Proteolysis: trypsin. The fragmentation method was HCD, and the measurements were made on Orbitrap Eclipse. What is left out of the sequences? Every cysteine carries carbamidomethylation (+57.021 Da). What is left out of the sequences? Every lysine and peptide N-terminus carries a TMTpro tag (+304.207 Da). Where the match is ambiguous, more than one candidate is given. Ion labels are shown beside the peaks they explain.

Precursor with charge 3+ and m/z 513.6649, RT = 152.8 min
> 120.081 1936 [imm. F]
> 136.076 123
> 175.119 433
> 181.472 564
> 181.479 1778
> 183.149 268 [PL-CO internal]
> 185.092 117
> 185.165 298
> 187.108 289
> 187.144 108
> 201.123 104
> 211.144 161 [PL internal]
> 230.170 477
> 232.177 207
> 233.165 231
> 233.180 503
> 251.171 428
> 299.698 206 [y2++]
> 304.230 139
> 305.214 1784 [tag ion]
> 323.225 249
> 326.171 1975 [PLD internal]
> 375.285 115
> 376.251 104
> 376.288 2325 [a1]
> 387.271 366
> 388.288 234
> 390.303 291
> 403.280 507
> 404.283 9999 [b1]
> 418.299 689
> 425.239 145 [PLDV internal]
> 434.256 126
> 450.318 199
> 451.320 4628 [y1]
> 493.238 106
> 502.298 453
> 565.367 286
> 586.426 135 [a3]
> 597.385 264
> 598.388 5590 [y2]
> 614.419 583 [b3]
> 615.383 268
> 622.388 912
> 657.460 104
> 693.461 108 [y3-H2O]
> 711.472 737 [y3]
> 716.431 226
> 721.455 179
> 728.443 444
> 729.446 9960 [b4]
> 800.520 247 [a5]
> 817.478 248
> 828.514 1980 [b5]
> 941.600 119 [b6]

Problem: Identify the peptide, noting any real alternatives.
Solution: VPLDVIFK [0.99]

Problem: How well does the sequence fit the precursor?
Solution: m/z (calc) = 513.6649; error = 0.0 ppm.

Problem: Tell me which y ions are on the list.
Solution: y1, y2 and y3.

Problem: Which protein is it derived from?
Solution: Lysosome-associated membrane glycoprotein 2 (Lamp2, P17047, Mus musculus), residues 141 to 148.